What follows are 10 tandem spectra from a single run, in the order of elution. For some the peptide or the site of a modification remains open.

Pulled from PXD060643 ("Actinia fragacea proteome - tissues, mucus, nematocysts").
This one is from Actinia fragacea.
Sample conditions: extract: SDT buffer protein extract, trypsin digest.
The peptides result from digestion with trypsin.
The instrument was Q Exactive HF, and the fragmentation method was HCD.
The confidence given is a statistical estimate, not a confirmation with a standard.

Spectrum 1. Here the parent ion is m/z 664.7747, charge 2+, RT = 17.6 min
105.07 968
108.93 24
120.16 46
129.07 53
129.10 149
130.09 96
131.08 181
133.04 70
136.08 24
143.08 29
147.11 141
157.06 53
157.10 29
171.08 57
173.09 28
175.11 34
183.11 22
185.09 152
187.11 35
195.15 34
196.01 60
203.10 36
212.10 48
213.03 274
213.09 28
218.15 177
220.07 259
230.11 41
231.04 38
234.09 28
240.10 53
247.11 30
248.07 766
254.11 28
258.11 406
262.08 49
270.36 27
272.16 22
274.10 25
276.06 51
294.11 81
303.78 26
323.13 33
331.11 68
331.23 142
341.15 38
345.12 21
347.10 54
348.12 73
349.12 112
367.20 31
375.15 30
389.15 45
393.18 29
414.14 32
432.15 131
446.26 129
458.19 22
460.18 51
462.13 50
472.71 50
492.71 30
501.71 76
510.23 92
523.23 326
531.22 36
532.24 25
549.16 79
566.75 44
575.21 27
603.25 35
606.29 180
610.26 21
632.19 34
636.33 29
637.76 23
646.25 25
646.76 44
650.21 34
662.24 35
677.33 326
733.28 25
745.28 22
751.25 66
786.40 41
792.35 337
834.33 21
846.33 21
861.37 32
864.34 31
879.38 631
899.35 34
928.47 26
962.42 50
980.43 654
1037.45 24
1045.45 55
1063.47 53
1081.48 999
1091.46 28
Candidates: {"SC[+57.0215]TTSDGC[+71.0371]DLAK": "70%"}
Interpreted peaks:
147.11: y1
218.15: y2
331.23: y3
446.26: y4
677.33: y6
792.35: y7
879.38: y8
980.43: y9
1081.48: y10
248.07: b2
349.12: b3
129.10: y1-H2O
130.09: y1-NH3
861.37: y8-H2O
962.42: y9-H2O
1063.47: y10-H2O
532.24: y10-H2O++
331.11: b3-H2O
432.15: b4-H2O
220.07: a2
175.11: int(TT-CO)
185.09: int(TT-H2O)
203.10: int(TT)
234.09: int(C[+57.0215]T-CO)
262.08: int(C[+57.0215]T)
347.10: int(DGC[+71.0371])
460.18: int(GC[+71.0371]DL)
462.13: int(DGC[+71.0371]D)
133.04: imm(C(cam))

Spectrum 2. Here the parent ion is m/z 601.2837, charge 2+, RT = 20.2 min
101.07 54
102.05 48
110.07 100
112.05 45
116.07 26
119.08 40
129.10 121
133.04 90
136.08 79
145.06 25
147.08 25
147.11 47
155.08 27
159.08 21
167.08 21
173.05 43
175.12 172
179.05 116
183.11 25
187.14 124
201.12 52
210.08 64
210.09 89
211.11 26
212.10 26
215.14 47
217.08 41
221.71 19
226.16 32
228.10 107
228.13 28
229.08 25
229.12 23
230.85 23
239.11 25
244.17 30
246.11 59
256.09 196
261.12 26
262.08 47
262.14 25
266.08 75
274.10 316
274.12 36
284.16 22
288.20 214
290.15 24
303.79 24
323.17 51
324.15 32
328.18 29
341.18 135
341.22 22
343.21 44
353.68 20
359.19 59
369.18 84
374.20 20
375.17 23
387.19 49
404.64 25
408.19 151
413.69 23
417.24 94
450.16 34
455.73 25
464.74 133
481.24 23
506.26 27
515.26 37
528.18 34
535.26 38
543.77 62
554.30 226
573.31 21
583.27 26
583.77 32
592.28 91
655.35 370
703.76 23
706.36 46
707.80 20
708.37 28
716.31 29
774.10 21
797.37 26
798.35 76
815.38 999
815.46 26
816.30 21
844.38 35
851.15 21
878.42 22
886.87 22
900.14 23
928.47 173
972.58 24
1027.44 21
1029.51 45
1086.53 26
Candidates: {"N[+0.9840]GTIC[+57.0215]THELR": "99%"}
Formula: C48H80N16O18S | Calculated mass: 1200.5557 Da | Explained intensity: 66%
Interpreted peaks:
175.12: y1
288.20: y2
417.24: y3
554.30: y4
655.35: y5
328.18: y5++
815.38: y6
408.19: y6++
928.47: y7
464.74: y7++
1029.51: y8
515.26: y8++
1086.53: y9
543.77: y9++
173.05: b2
274.10: b3
387.19: b4
797.37: y6-H2O
798.35: y6-NH3
455.73: y7-H2O++
506.26: y8-H2O++
256.09: b3-H2O
369.18: b4-H2O
145.06: a2
246.11: a3
359.19: a4
592.28: parent-H2O++
159.08: int(GT)
187.14: int(TI-CO)
215.14: int(TI)
239.11: int(TH)
262.08: int(C[+57.0215]T)
274.12: int(IC[+57.0215])
375.17: int(TIC[+57.0215])
481.24: int(THEL)
528.18: int(C[+57.0215]THE)
102.05: imm(E)
110.07: imm(H)
133.04: imm(C(cam))

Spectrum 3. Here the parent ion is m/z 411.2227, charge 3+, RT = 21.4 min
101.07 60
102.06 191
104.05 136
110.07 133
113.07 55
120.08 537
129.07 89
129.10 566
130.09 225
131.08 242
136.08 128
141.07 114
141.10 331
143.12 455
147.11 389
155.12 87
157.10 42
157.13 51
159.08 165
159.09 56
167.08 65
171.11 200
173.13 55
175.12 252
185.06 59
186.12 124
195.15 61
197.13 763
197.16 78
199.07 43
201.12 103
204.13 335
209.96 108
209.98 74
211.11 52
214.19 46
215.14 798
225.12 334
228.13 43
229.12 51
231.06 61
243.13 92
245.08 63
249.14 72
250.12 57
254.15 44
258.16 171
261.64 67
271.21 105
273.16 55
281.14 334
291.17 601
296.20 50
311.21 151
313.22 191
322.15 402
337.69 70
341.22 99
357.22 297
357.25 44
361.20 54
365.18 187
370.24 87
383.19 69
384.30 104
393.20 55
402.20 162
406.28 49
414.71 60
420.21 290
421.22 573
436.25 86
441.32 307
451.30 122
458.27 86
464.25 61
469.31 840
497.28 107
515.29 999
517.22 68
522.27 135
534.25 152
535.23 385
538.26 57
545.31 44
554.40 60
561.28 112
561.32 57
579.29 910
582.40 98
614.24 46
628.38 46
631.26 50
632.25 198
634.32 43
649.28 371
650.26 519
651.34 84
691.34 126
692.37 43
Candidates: {"KIAVGIDN[+0.9840]ESGK": "95%"}
Formula: C52H90N14O20 | Calculated mass: 1230.6456 Da | Explained intensity: 32%
Interpreted peaks:
147.11: y1
204.13: y2
291.17: y3
420.21: y4
535.23: y5
650.26: y6
313.22: b3
469.31: b5
582.40: b6
129.10: y1-H2O
130.09: y1-NH3
186.12: y2-H2O
273.16: y3-H2O
402.20: y4-H2O
517.22: y5-H2O
632.25: y6-H2O
296.20: b3-NH3
451.30: b5-H2O
214.19: a2
441.32: a5
554.40: a6
228.13: int(AVG)
341.22: int(IAVG)
102.06: imm(E)

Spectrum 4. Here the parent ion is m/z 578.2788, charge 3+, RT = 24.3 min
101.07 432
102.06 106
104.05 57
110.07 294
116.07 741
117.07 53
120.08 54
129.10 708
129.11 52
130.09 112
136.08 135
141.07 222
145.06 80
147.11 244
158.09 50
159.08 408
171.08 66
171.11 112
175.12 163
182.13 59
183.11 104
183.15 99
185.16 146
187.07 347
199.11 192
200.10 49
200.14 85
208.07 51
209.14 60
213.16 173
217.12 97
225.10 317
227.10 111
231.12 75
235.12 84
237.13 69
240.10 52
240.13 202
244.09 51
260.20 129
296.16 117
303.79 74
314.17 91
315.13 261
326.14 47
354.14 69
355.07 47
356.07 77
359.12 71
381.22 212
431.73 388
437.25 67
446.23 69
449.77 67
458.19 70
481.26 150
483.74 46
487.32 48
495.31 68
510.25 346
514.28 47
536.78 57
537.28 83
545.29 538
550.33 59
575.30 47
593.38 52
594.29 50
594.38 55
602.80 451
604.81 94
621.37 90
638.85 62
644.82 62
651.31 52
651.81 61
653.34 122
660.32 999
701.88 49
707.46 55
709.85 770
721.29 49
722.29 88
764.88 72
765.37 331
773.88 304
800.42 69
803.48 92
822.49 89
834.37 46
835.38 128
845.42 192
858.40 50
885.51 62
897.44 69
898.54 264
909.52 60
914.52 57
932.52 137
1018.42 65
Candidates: {"GEQVDDQVPYRPSSR": "99%"}
Formula: C72H113N23O27 | Calculated mass: 1731.8176 Da | Explained intensity: 43%
Interpreted peaks:
175.12: y1
446.23: y4
431.73: y7++
481.26: y8++
545.29: y9++
602.80: y10++
660.32: y11++
709.85: y12++
773.88: y13++
187.07: b2
315.13: b3
158.09: y1-NH3
845.42: y7-NH3
536.78: y9-NH3++
594.29: y10-NH3++
651.31: y11-H2O++
651.81: y11-NH3++
764.88: y13-H2O++
765.37: y13-NH3++
159.08: a2
359.12: int(DDQ)
458.19: int(QVDD)
101.07: imm(Q)
102.06: imm(E)
136.08: imm(Y)

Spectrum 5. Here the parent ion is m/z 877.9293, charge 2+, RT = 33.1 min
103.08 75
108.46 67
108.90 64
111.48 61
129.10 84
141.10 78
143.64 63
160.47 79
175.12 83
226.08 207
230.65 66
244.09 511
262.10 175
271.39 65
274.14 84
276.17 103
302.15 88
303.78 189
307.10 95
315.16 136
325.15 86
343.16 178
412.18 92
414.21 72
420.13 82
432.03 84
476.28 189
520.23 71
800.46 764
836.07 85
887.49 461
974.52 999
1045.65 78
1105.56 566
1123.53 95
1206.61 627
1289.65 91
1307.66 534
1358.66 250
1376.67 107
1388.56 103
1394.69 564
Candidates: {"SSSVSTTMSSPQVTVTR": "99%"}
Formula: C70H123N21O29S | Calculated mass: 1753.8516 Da | Explained intensity: 71%
Interpreted peaks:
175.12: y1
276.17: y2
476.28: y4
800.46: y7
887.49: y8
974.52: y9
1105.56: y10
1206.61: y11
1307.66: y12
1394.69: y13
262.10: b3
1289.65: y12-H2O
1376.67: y13-H2O
244.09: b3-H2O
343.16: b4-H2O
274.14: int(SSV)

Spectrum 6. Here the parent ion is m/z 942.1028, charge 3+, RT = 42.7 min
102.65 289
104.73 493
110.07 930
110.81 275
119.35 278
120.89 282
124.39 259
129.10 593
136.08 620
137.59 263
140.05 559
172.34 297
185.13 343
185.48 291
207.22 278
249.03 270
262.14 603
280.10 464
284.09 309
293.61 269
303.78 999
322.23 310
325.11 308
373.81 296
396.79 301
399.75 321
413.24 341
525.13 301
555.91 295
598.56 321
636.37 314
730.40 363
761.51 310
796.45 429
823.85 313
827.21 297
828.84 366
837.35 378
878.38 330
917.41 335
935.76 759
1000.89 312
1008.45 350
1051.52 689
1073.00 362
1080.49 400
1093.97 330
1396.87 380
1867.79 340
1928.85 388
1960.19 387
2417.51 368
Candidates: {"EGGEYKEEENLGNSHVIEGDIYVDK at M+1": "60%"}
Interpreted peaks:
262.14: y2
1051.52: y9
1080.49: y19++
837.35: b15++
1093.97: b20++
129.10: y1-H2O
828.84: b15-NH3++
878.38: b16-NH3++
935.76: parent-H2O+++
110.07: imm(H)
136.08: imm(Y)

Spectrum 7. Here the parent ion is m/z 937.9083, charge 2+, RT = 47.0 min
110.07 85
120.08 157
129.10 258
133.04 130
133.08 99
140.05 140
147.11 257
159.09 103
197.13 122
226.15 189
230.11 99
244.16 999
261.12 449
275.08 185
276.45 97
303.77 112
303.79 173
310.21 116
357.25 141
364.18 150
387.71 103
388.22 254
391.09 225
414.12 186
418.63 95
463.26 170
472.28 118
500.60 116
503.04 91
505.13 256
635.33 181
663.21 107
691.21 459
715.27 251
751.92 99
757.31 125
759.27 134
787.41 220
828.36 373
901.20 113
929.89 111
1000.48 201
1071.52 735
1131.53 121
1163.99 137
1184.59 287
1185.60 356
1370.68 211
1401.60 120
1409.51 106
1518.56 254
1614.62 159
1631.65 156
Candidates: unknown

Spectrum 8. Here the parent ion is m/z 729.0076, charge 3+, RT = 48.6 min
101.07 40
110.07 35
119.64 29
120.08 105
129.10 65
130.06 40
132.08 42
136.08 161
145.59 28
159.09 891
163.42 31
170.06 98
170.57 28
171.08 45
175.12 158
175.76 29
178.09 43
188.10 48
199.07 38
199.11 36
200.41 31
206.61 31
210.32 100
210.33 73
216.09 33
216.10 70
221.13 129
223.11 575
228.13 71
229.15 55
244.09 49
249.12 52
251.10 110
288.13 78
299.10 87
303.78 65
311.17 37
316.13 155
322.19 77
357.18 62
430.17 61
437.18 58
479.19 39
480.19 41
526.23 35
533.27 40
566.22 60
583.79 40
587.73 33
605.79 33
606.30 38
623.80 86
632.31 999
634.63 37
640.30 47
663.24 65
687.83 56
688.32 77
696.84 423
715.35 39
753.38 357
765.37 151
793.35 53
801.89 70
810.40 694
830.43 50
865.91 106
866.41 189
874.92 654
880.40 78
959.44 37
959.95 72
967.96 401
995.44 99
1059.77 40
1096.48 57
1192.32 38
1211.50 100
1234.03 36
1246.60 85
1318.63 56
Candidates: not identified

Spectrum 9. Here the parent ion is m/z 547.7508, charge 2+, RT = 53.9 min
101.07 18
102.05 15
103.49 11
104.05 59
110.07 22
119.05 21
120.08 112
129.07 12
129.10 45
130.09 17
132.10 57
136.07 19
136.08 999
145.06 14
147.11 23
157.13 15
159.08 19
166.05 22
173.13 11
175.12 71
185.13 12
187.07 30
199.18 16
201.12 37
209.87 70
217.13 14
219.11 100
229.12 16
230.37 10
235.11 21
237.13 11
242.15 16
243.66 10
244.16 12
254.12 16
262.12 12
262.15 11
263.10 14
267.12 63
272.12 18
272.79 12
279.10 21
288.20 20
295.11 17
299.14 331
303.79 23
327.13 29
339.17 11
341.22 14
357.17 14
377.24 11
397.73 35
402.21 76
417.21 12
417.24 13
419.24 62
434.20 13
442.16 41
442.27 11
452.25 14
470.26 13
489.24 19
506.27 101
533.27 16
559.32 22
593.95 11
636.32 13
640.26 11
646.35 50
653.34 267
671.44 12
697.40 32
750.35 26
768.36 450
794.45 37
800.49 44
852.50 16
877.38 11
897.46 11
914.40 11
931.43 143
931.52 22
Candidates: {"YYDFSPFR": "99%"}
Formula: C54H67N11O14 | Calculated mass: 1093.4869 Da | Explained intensity: 66%
Interpreted peaks:
175.12: y1
419.24: y3
506.27: y4
653.34: y5
768.36: y6
931.43: y7
327.13: b2
442.16: b3
402.21: y3-NH3
489.24: y4-NH3
750.35: y6-H2O
914.40: y7-NH3
299.14: a2
235.11: int(FS)
263.10: int(DF)
279.10: int(YD)
120.08: imm(F)
136.08: imm(Y)

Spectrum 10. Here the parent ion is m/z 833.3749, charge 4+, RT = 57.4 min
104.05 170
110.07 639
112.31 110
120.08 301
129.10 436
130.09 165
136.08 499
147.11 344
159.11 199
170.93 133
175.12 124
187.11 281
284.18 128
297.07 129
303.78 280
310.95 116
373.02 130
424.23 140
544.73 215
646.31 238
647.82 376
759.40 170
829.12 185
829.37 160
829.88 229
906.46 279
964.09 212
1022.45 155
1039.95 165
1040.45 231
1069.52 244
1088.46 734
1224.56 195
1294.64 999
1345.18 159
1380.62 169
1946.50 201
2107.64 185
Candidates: {"ADINHDDQLTKEEYTAFLHPEEYEYMK at M+1": "50%", "ADIN[+0.9840]HDDQLTKEEYTAFLHPEEYEYMK": "10%"}
The 1 Da shift has two readings: isotope or deamidation.
Interpreted peaks (best match):
147.11: y1
1088.46: y8
544.73: y8++
829.37: y13++
1039.95: y16++
1022.45: b9
1380.62: b12
129.10: y1-H2O
130.09: y1-NH3
104.05: imm(M)
110.07: imm(H)
120.08: imm(F)
136.08: imm(Y)
1040.45: y16++ isotope